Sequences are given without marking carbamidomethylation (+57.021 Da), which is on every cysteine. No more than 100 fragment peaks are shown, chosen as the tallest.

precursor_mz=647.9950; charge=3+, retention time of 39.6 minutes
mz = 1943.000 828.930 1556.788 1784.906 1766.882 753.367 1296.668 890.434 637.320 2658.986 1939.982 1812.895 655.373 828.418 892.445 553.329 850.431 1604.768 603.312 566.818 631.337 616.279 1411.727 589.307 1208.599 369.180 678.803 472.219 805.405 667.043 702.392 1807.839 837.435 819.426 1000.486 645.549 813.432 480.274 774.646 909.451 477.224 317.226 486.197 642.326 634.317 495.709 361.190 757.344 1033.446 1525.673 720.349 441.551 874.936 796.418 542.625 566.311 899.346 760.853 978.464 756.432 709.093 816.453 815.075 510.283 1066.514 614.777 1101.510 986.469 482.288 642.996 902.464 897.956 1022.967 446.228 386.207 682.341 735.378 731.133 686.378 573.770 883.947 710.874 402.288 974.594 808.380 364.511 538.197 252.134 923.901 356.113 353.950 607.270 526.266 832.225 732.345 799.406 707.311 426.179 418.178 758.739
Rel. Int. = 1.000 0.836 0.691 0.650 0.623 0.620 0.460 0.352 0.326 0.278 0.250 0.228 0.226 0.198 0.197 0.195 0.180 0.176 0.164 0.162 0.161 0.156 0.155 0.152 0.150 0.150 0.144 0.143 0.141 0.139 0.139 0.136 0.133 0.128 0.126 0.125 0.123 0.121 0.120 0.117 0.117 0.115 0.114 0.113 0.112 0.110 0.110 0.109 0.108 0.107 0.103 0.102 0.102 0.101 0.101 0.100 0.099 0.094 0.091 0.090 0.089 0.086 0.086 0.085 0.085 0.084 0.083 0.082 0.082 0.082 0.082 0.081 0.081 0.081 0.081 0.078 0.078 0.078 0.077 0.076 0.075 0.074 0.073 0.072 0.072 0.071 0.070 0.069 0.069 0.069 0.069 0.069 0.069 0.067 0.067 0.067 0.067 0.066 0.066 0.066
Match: SAQVFDYLKHASDYGLK (firm)
Elemental formula: C89H132N22O27
Explained intensity: 23%
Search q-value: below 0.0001
Order not shown by the fragments: S1-A2, F5-Y7, L8-K9, S12-D13, Y14-K17
Ion assignments:
mz,ion
369.180,b4-NH3
386.207,b4
480.274,y4
566.311,y10++
642.326,precursor-NH3+++
682.341,y6
735.378,y7-H2O
753.367,y7
819.426,y14-H2O++
828.418,y14++
883.947,y15-NH3++
890.434,y8
892.445,y15++
1556.788,y13
1766.882,y15-NH3

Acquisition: This sample is of Flavobacterium johnsoniae origin. Digestion was done with trypsin. Measurements were performed with timsTOF Pro as the instrument.